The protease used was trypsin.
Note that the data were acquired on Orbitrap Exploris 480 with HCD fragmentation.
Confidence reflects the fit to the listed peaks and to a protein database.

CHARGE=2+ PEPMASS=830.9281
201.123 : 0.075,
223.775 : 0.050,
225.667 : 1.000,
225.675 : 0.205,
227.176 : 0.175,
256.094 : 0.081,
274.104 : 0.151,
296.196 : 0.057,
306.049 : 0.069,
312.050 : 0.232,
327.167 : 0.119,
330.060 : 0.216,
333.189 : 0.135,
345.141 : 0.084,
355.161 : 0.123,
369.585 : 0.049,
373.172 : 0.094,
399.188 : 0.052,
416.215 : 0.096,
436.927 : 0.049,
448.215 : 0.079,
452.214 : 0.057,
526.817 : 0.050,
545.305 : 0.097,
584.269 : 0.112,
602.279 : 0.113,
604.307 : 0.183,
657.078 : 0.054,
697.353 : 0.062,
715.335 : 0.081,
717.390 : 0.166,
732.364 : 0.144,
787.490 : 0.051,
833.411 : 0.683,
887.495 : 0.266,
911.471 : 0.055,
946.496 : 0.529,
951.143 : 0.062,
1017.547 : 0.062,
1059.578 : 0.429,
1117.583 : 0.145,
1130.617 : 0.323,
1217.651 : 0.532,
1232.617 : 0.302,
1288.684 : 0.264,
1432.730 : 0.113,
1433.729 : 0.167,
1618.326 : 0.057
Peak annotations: {"333.189": "y3", "448.215": "y4", "604.307": "y6", "732.364": "y7", "833.411": "y8", "946.496": "y9", "1059.578": "y10", "1130.617": "y11", "1217.651": "y12", "1288.684": "y13", "274.104": "b3", "373.172": "b4", "602.279": "b7", "715.335": "y7-NH3", "256.094": "b3-H2O", "355.161": "b4-H2O", "584.269": "b7-H2O", "697.353": "b8-H2O", "227.176": "internal LI"}
Best match: ADSVASALITQGVDASR
Confidence: almost certain
PTMs: none; Molecular formula: C68H117N21O27; Calculated monoisotopic mass: 1659.8428 Da; Precursor error: -0.7 ppm; Bond coverage: 11 of 16; Neutral mass: 1659.842 Da